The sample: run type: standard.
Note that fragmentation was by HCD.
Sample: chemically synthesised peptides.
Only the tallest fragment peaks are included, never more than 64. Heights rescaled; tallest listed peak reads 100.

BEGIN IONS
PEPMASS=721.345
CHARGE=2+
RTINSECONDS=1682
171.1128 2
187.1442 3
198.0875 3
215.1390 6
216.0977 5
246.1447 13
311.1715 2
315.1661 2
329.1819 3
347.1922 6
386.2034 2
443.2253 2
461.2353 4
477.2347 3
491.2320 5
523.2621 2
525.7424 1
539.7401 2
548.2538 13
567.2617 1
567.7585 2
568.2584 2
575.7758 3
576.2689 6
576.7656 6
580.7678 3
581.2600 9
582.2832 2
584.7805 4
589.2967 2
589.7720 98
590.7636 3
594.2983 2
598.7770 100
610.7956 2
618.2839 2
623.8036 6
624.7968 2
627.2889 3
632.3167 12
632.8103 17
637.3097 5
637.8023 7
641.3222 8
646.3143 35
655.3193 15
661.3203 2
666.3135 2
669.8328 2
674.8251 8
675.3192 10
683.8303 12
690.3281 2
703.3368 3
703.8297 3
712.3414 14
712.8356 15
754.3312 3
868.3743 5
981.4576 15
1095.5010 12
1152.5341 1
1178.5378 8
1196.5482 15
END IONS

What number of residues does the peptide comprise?
Its length is 15 residues.

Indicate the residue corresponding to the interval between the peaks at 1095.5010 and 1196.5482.
The spacing comes out at 101.0472. That corresponds to threonine (T), residue mass 101.0477.

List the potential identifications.
  SGAVAHAC[Carbamidomethyl]NLNTLGG, almost certain, 99%

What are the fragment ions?
internal-AV = 171.11, internal-TL-28 = 187.14, b3-18 = 198.09, internal-TL = 215.14, b3 = 216.10, y3 = 246.14, b4 = 315.17, y4-18 = 329.18, y4 = 347.19, b5 = 386.20, y5-18 = 443.23, y5 = 461.24, b10^2 = 491.23, b6 = 523.26, b11-17^2 = 539.74, b11^2 = 548.25, b12-18^2 = 589.77, b7 = 594.30, b12^2 = 598.78, b13-18^2 = 646.31, b13^2 = 655.32, b14-18^2 = 674.83, b14-17^2 = 675.32, b14^2 = 683.83, p-18^2 = 712.34, p-17^2 = 712.84, b8 = 754.33, b9 = 868.37, b10 = 981.46, b11 = 1095.50, b12-18 = 1178.54, b12 = 1196.55

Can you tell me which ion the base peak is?
Ion: b12^2. m/z: 598.7770. Corresponds to the first 12 residues (SGAVAHACNLNT), charge 2+.